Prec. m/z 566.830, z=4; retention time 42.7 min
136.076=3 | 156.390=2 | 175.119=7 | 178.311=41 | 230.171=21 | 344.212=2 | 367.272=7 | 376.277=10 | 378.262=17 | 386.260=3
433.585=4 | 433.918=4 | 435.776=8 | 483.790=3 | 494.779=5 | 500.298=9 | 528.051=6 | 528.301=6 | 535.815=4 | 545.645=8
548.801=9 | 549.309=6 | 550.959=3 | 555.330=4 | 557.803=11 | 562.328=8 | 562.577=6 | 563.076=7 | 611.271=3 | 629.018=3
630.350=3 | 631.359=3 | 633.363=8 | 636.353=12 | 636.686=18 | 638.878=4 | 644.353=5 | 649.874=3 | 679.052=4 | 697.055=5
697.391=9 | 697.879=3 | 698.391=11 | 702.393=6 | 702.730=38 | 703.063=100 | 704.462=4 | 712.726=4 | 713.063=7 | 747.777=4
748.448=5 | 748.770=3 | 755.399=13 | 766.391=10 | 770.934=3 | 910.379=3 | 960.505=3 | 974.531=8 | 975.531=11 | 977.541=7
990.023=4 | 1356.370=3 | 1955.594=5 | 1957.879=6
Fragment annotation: 136.076 imm(Y); 230.171 whole tag; 367.272 y2^2+; 376.277 y1; 433.585 y7^3+; 433.918 y7^3+ isotope; 435.776 y3^2+; 483.790 b4^2+; 500.298 y4^2+; 562.328 p-18^4+; 562.577 p-17^4+; 630.350 b10^3+; 633.363 b7^2+; 649.874 y7^2+; 697.879 b8^2+; 766.391 b9^2+
Matches:
  (+229.16)-K(+229.16)YSEGLEEDK(+229.16)K(+229.16) with a sodium ion in place of a proton (+21.982 Da); the site is not settled [40%]
  other [60%]
Observed mass: 2263.291 Da

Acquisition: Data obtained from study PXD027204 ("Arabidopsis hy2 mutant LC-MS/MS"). Sample: Arabidopsis thaliana. Sample details: strain: Col-4; material: seedlings; genotype: wild type; medium: half-strength Murashige and Skoog, 1% sucrose, agar; fraction: 5. The digesting enzyme was trypsin. Precursors were fragmented using HCD; instrument: Orbitrap Fusion Lumos.